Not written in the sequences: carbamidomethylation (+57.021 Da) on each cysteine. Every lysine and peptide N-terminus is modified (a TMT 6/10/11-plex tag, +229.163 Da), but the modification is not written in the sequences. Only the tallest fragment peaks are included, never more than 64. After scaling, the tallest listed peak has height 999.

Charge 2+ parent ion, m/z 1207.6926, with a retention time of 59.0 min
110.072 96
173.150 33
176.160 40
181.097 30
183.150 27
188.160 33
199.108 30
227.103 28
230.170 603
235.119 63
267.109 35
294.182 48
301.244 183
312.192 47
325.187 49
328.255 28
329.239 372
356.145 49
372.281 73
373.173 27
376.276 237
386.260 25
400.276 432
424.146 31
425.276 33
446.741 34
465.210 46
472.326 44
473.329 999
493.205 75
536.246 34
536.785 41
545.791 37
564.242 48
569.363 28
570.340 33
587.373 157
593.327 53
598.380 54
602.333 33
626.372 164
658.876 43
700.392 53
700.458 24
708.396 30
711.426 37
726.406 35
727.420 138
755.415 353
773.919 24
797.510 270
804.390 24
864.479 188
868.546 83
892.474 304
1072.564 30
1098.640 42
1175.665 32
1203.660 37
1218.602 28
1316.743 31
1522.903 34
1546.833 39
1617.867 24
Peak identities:
  376.276 y1
  473.329 y2
  587.373 y3
  700.458 y4
  797.510 y5
  868.546 y6
  1098.640 y8
  1522.903 y12
  329.239 b1
  400.276 b2
  626.372 b4
  755.415 b5
  892.474 b6
  1203.660 b9
  602.333 b9^2
  1316.743 b10
  658.876 b10^2
  1546.833 b12
  773.919 b12^2
  1617.867 b13
  569.363 y3-H2O
  1072.564 b8-H2O
  593.327 b9-H2O^2
  700.392 b11-H2O^2
  301.244 a1
  372.281 a2
  598.380 a4
  727.420 a5
  864.479 a6
  1175.665 a9
  181.097 int(PT-H2O)
  199.108 int(PT)
  227.103 int(PE)
  235.119 int(HP)
  267.109 int(EH)
  294.182 int(PTL-H2O)
  312.192 int(PTL)
  325.187 int(PLN)
  356.145 int(PEE)
  425.276 int(PTLL)
  465.210 int(EHPT)
  493.205 int(PEEH)
  110.072 Imm-H
  230.170 cleaved tag
Proposed sequence: VAPEEHPTLLTEAPLNPK [high]
Molecular formula: C104[13C]8H182N24[15N]2O32 | Cleavages seen: 13 of 17 | Observed mass: 2413.371 Da | Residues whose order the peaks leave open: P3-E4, P7-L9, T11-E12

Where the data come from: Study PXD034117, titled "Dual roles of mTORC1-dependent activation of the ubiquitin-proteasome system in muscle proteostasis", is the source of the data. In terms of species, the sample is from Mus musculus. Sample details: material: skeletal muscle. The peptides result from digestion with trypsin. Spectra from Q Exactive HF.